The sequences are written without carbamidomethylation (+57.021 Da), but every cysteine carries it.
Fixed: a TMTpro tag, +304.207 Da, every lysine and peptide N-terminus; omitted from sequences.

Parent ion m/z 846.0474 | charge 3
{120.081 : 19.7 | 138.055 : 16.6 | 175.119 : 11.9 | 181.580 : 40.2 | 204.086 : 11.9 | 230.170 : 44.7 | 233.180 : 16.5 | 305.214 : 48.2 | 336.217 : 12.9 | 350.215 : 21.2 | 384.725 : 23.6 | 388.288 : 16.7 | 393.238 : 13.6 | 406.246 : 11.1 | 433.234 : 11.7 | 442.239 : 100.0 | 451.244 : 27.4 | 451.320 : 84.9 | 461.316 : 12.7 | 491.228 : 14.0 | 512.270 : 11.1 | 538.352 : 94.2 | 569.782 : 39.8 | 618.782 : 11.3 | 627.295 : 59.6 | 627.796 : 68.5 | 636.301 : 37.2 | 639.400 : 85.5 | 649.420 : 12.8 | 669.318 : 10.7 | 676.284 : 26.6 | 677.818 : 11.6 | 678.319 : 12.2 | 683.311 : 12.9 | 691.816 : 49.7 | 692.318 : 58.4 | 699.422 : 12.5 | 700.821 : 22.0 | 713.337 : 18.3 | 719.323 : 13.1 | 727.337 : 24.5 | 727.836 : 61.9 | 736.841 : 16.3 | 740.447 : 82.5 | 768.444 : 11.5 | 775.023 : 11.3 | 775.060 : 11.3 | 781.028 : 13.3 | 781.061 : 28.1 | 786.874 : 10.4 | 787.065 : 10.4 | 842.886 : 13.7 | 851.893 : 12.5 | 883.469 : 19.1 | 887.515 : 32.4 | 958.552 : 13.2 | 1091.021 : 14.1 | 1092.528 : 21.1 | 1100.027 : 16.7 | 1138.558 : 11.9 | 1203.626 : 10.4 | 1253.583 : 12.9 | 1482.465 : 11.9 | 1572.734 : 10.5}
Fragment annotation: y1 (451.320) | y2 (538.352) | y3 (639.400) | y4 (740.447) | y5 (887.515) | y6 (958.552) | b1 (461.316) | b3 (699.422) | b3^2+ (350.215) | b5^2+ (491.228) | y12-H3PO4 (1572.734) | y12-H3PO4^2+ (786.874) | b4-H3PO4 (768.444) | b4-H3PO4^2+ (384.725) | b5-H3PO4 (883.469) | b5-H3PO4^2+ (442.239) | b9-H3PO4^2+ (676.284) | F immonium (120.081) | intact tag (305.214)
Leading candidate: RTHS(ph)DAS(ph)DDEAFTTSK
ID confidence: 99%
Mods: phosphorylation on S4 and phosphorylation on S7
Chemical formula: C87[13C]14H162N24[15N]4O43P2
Mass error: +1.1 ppm
Intensity explained: 42%
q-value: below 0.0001
Taxon: Homo sapiens

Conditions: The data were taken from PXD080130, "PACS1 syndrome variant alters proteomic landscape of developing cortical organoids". Taxonomy: Homo sapiens. Sample details: material: cortical organoids. Digest: trypsin. Instrument: Orbitrap Fusion Lumos, HCD.